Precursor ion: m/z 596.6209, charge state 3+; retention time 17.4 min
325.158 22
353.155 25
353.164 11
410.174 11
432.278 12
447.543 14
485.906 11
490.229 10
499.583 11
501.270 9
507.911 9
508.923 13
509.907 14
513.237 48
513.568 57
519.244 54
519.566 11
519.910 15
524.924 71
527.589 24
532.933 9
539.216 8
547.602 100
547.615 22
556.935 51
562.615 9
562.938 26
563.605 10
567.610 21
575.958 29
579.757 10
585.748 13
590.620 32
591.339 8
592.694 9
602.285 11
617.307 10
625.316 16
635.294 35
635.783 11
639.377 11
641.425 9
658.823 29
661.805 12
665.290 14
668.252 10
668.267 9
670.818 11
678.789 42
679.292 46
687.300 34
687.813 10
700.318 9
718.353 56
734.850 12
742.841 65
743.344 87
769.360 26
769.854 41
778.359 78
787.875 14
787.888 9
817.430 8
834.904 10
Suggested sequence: SGAHGEEGSARMWKALT
Certainty: 0.99
Molecular formula: C75H118N24O25S
Calculated monoisotopic mass: 1786.8421 Da
Error: -0.7 ppm
Explained intensity: 45%
Cleavages seen: 11 of 16
Protein's organism: Mus musculus
Precursor neutral mass: 1786.841 Da
Residues whose order the peaks leave open: G2-A3, G8-M12
Peak labels:
a4 325.158
b4 353.155
b5 410.174
y4 432.278
y14^3+ 524.924
b6 539.216
y16^3+ 567.610
b12^2+ 585.748
parent-H2O^3+ 590.620
y11^2+ 625.316
b7 668.267
b13^2+ 678.789
b13^2+ 13C 679.292
y13^2+ 718.353
b14^2+ 742.841
b14^2+ 13C 743.344
b15-H2O^2+ 769.360
b15-NH3^2+ 769.854
b15^2+ 778.359
b16^2+ 834.904

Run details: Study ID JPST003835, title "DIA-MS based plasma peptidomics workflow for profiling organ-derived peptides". The sample is from Mus musculus. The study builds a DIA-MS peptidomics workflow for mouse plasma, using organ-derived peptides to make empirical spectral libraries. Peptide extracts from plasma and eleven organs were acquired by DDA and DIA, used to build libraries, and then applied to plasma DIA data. Experimental condition: material: kidney; extract: endogenous peptide extract. The peptides went into the measurement without being digested by a protease. Data acquired on timsTOF HT.